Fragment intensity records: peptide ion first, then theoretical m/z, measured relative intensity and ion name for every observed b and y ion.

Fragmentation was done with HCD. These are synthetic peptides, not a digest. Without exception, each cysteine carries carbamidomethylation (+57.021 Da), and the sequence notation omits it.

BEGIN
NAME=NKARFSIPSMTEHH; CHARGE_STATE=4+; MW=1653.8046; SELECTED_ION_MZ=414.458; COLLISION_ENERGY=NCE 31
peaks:
156.077 <999> = y1; 409.238 <879> = b7^2; 523.226 <749> = y4; 293.136 <340> = y2; 501.280 <330> = b9^2; 817.468 <300> = b7;
422.178 <220> = y3; 457.764 <190> = b8^2; 262.117 <160> = y4^2; 654.266 <160> = y5; 352.696 <150> = b6^2; 419.679 <110> = y7^2;
704.384 <110> = b6; 741.298 <100> = y6; 327.637 <40> = y5^2; 1001.553 <40> = b9; 838.351 <30> = y7; 147.071 <20> = y2^2;
243.145 <20> = b2; 309.180 <20> = b5^2; 566.800 <20> = b10^2; 617.324 <20> = b11^2; 314.182 <10> = b3
END

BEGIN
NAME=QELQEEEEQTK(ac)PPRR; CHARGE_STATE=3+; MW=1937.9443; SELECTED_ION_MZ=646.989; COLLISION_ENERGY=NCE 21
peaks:
720.857 <999> = y11^2; 656.336 <579> = y10^2; 841.429 <549> = y13^2; 784.887 <519> = y12^2; 263.166 <270> = y4^2; 591.815 <270> = y9^2;
258.108 <210> = b2; 371.193 <160> = b3; 527.294 <120> = y8^2; 905.950 <70> = y14^2; 462.772 <60> = y7^2; 348.219 <50> = y5^2;
398.743 <40> = y6^2; 499.251 <10> = b4
END

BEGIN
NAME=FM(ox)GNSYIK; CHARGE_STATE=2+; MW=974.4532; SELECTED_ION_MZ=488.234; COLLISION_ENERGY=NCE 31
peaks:
681.357 <999> = y6; 147.113 <320> = y1; 828.392 <300> = y7; 260.197 <180> = y2; 295.111 <90> = b2; 510.292 <80> = y4;
414.700 <60> = y7^2; 423.260 <60> = y3; 624.335 <40> = y5; 553.208 <30> = b5; 352.133 <20> = b3
END

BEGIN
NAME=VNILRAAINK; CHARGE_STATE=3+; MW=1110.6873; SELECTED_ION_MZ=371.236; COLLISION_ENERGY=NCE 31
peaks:
261.156 <999> = y2; 147.113 <924> = y1; 506.817 <724> = y9^2; 785.499 <624> = y7; 449.795 <612> = y8^2; 393.253 <587> = y7^2;
214.119 <562> = b2; 672.415 <175> = y6; 374.240 <162> = y3; 336.711 <150> = y6^2; 516.314 <125> = y5; 327.203 <62> = b3;
445.277 <62> = y4; 738.462 <50> = b7; 898.583 <25> = y8
END

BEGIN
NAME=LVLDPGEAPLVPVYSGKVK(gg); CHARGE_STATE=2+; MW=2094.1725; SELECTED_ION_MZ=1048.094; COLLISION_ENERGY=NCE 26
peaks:
991.557 <999> = y8; 827.962 <789> = y15^2; 1300.762 <500> = y11; 795.425 <420> = b8; 1104.630 <270> = b11; 1371.799 <140> = y12;
1654.916 <130> = y15; 213.160 <120> = b2; 441.271 <120> = b4; 724.388 <110> = b7; 885.475 <100> = y16^2; 632.373 <90> = y5;
942.017 <80> = y17^2; 1090.625 <70> = y9; 892.477 <60> = b9; 1005.562 <60> = b10; 360.224 <40> = y2; 545.341 <40> = y4;
261.156 <30> = y1; 650.885 <30> = y11^2; 1557.864 <30> = y14; 326.244 <20> = b3; 538.324 <20> = b5; 595.345 <20> = b6;
1500.842 <20> = y13; 488.319 <10> = y3; 686.403 <10> = y12^2; 894.504 <10> = y7; 918.019 <10> = b18^2
END

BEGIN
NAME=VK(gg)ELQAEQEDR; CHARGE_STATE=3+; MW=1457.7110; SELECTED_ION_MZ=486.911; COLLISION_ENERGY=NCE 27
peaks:
547.247 <999> = y4; 747.327 <759> = y6; 676.290 <529> = y5; 584.340 <400> = b4; 419.188 <390> = y3; 712.399 <340> = b5;
783.436 <260> = b6; 356.703 <240> = b5^2; 290.146 <170> = y2; 471.256 <170> = b3; 175.119 <110> = y1; 392.222 <90> = b6^2;
274.127 <70> = y4^2; 342.214 <70> = b2; 292.674 <60> = b4^2; 912.479 <50> = b7; 374.167 <40> = y6^2; 680.329 <30> = y10^2;
338.648 <20> = y5^2; 456.743 <20> = b7^2; 875.385 <20> = y7; 438.196 <10> = y7^2
END

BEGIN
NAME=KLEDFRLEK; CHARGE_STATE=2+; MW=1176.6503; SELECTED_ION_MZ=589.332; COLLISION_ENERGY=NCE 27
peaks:
525.285 <999> = y8^2; 936.479 <571> = y7; 1049.563 <571> = y8; 692.409 <428> = y5; 486.256 <285> = b4; 516.280 <285> = b8^2;
807.436 <143> = y6
END

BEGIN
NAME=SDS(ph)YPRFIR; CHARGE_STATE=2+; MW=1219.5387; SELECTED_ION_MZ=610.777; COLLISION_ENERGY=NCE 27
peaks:
426.248 <999> = y6^2; 344.716 <759> = y5^2; 509.747 <569> = y7^2; 175.119 <420> = y1; 688.425 <130> = y5; 435.271 <120> = y3;
1046.434 <100> = b8; 288.203 <60> = y2
END

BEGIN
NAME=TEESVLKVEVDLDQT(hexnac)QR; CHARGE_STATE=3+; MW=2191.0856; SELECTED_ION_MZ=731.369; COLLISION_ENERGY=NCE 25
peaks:
231.098 <999> = b2; 886.488 <879> = b8; 1229.626 <709> = b11; 981.505 <440> = y15^2; 546.241 <410> = b5; 850.390 <380> = y5;
1015.531 <370> = b9; 659.325 <350> = b6; 1114.599 <310> = b10; 360.140 <280> = b3; 615.317 <280> = b11^2; 1457.737 <280> = b13;
447.172 <150> = b4; 175.119 <140> = y1; 303.178 <130> = y2; 963.474 <130> = y6; 787.420 <110> = b7; 1078.501 <110> = y7;
607.305 <100> = y3; 735.363 <90> = y4
END